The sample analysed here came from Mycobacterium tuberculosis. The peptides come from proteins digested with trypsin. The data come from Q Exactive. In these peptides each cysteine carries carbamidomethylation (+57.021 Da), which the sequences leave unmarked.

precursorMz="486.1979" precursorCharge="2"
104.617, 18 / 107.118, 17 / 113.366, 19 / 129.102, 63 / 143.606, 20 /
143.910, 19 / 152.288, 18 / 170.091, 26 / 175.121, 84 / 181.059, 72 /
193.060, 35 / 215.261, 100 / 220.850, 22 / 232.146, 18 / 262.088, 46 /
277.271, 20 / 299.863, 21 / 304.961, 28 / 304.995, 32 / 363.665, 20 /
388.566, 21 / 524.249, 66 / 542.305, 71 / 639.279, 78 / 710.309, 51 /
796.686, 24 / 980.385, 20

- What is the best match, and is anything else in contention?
    NM[Oxidation]ADAYDR | 0.99

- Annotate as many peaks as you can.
  y1 at 175.121; y4 at 524.249; y5 at 639.279; b2 at 262.088

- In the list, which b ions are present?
  b2.

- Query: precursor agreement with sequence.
  The calculated m/z comes out at 486.1980, for an error of -0.2 ppm.

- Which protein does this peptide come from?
  3-ketoacyl-CoA thiolase (fadI, A0A045GLW2), residues 211 to 218 (other genes whose proteins hold it: 1).